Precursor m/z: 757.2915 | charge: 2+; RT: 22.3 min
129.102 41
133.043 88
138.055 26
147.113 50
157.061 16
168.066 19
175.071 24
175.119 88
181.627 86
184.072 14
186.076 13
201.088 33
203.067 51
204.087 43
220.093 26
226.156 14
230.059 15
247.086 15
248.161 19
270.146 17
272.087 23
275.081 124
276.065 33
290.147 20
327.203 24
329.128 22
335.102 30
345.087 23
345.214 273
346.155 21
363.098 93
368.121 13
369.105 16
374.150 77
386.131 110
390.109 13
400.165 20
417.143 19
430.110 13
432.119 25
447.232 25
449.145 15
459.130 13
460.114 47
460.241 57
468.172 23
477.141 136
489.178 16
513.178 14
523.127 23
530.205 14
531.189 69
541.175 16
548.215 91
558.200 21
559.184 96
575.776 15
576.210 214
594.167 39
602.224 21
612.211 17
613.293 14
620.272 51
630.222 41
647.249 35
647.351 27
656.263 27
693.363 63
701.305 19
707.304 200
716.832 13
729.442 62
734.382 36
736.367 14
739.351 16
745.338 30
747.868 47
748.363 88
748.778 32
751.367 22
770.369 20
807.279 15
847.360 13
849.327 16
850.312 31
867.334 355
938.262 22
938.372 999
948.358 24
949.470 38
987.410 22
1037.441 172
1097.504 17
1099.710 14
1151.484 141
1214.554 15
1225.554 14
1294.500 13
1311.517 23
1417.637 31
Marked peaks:
y1	147.113
y2	248.161
y3	345.214
y4	460.241
y5	620.272
y6	707.304
y7	867.334
y8	938.372
y9	1037.441
y10	1151.484
y11	1311.517
y11 2+	656.263
b2	203.067
b3	363.098
b4	477.141
b5	576.210
b6	647.249
b7	807.279
y1-H2O	129.102
y3-H2O	327.203
y7-H2O	849.327
y7-NH3	850.312
b3-H2O	345.087
b4-H2O	459.130
b4-NH3	460.114
b5-H2O	558.200
b5-NH3	559.184
b6-NH3	630.222
a2	175.071
a3	335.102
a4	449.145
a5	548.215
precursor-NH3 2+	748.778
int. C[Carbamidomethyl]N-CO	247.086
int. C[Carbamidomethyl]N	275.081
int. DC[Carbamidomethyl]	276.065
int. C[Carbamidomethyl]NV	374.150
int. DC[Carbamidomethyl]N	390.109
int. DC[Carbamidomethyl]NV	489.178
int. C[Carbamidomethyl]SC[Carbamidomethyl]D	523.127
immonium C(cam)	133.043
Proposed peptide: SDC[Carbamidomethyl]NVAC[Carbamidomethyl]SC[Carbamidomethyl]DPTK, 0.99
PTMs: carbamidomethylation on C3, carbamidomethylation on C7 and carbamidomethylation on C9
Calculated monoisotopic mass: 1512.5643 Da
Intensity explained: 70%
Cleavages seen: 11 of 12
Neutral mass: 1512.568 Da

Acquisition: Species: Cricetulus griseus. Sample details: strain: CHO-K1GS (non-antibody producing); material: cell pellet; medium: CD FortiCHO with 4 mM L-glutamine; treatment: cycloheximide before harvest; dose: 100 µg/ml for 5 min; time: 96 h (exponential phase). For digestion, trypsin was used. Run on Orbitrap Eclipse, fragmented with HCD.